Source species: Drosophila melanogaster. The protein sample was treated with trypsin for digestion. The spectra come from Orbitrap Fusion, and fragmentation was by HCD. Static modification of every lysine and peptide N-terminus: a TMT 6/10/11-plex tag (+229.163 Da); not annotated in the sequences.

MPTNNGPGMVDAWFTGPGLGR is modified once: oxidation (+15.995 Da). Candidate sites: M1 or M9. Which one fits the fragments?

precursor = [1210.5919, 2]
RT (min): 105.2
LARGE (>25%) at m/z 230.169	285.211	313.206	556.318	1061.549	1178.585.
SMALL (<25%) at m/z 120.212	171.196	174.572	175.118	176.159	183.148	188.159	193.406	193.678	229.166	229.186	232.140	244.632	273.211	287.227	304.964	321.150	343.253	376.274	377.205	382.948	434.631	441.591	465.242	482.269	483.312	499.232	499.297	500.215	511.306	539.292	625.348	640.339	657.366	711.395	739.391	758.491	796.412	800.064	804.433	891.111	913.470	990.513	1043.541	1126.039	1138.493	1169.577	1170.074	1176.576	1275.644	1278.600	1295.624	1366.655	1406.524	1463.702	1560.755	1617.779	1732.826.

The ion evidence from b1 at 377.205, y15 at 1560.755 and y16 at 1617.779 matches a modified M1 and not a modification on M9. M1 bears the modification, and the peptide is M(ox)PTNNGPGMVDAWFTGPGLGR.

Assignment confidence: very likely, 90%
Interpreted peaks:
175.118  y1 +R
232.140  y2 +G
499.297  y5 +PGL
556.318  y6 +G
657.366  y7 +T
804.433  y8 +F
990.513  y9 +W
1061.549  y10 +A
1176.576  y11 +D
1275.644  y12 +V
1463.702  y14 +GM
1560.755  y15 +P
1617.779  y16 +G
377.205  b1 +M(ox)
482.269  y5-NH3
539.292  y6-NH3
640.339  y7-NH3
1043.541  y10-H2O
511.306  b3-CH4SO
625.348  b4-CH4SO
739.391  b5-CH4SO
796.412  b6-CH4SO
1295.624  b11-CH4SO
1366.655  b12-CH4SO
1178.585  parent-CH4SO^2
500.215  internal PGMVD
230.169  intact tag